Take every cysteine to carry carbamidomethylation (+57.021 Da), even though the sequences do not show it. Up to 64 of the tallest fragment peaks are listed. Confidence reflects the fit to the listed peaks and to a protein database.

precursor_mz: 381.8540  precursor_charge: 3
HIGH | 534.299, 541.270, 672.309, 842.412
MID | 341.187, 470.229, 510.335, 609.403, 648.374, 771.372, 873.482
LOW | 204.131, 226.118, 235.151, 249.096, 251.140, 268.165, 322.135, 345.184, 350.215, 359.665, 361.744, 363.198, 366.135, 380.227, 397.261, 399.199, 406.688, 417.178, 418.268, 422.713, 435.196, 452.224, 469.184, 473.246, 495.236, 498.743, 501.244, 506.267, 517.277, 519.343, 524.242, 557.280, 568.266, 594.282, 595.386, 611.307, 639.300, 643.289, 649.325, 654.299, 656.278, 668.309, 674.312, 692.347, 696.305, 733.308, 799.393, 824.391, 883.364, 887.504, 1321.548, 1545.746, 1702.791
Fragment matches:
204.131,y2
341.187,y3
470.229,y4
541.270,y5
672.309,y6
771.372,y7
842.412,y8
498.743,y10^2+
674.312,b7
452.224,y4-H2O
524.242,y5-NH3
654.299,y6-H2O
824.391,y8-H2O
399.199,PAVM internal
Sequence: FGPAVMAEHGK [firm]
PTMs: none
Theoretical neutral mass: 1142.5543 Da
Intensity explained: 49%
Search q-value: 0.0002
Protein: Activator of Hsp90 ATPase AHSA1-like N-terminal domain-containing protein (PDIGIT_LOCUS3480, A0A9W4XG41)
Location: 136-146
Taxon: Periconia digitata

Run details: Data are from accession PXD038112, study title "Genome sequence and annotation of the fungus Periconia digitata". The sample analysed here came from Periconia digitata. Experimental condition: strain: Y3 (CNCM I-4278); material: mycelium. The proteins had been digested by trypsin. Instrument of acquisition: timsTOF Pro.